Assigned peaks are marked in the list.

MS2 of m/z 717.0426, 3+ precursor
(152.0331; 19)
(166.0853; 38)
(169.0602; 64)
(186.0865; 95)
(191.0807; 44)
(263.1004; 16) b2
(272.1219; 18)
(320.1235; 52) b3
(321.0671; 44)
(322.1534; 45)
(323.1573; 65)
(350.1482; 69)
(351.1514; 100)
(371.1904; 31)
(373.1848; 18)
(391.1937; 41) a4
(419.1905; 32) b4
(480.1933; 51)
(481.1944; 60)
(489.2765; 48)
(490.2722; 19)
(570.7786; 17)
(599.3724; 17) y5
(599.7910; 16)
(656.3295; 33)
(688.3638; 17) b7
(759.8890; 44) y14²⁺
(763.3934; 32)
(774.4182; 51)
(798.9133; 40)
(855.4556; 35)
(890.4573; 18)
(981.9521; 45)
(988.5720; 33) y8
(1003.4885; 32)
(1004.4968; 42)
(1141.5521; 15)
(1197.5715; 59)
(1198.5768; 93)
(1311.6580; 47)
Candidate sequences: {"FDGVVIGSN[Deamidated]GDVNFKPILEK": "likely, 75%", "none of these": "long shot, 25%"}
Precursor neutral mass: 2148.106 Da

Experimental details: This one is from Saccharomyces cerevisiae. The proteins underwent trypsin digestion. Acquisition details: instrument Q Exactive, fragmentation HCD.